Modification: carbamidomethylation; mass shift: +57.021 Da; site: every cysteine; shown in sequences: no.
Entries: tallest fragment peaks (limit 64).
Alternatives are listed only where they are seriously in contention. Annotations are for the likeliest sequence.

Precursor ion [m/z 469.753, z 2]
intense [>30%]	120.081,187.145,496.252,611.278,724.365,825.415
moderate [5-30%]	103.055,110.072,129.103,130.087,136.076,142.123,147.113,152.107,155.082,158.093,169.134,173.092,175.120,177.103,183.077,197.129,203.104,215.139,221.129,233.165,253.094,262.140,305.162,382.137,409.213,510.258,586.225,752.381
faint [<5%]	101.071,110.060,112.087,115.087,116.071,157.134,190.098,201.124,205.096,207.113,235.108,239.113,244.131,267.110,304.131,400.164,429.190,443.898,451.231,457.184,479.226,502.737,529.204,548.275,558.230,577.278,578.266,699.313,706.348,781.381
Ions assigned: [(175.120, "y1 +R"), (496.252, "y4 +SSF"), (611.278, "y5 +D"), (724.365, "y6 +L"), (825.415, "y7 +T"), (215.139, "b2 +IT"), (158.093, "y1-NH3"), (305.162, "y2-NH3"), (479.226, "y4-NH3"), (706.348, "y6-H2O"), (197.129, "b2-H2O"), (187.145, "a2"), (207.113, "int. SF-CO"), (235.108, "int. SF"), (112.087, "Imm-R-NH3"), (120.081, "Imm-F")]
Sequence: ITLDSSFR
Posterior probability: 0.99
Molecular formula: C41H67N11O14 | Monoisotopic mass: 937.4869 Da | Intensity explained: 58% | Backbone bonds with an ion: 5 of 7 | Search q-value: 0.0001 | Residues whose order the peaks leave open: S5-F7

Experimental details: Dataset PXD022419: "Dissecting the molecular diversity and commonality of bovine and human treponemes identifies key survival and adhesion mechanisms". Conditions of this sample: material: cell pellet. Digested with trypsin. Acquisition instrument: Q Exactive.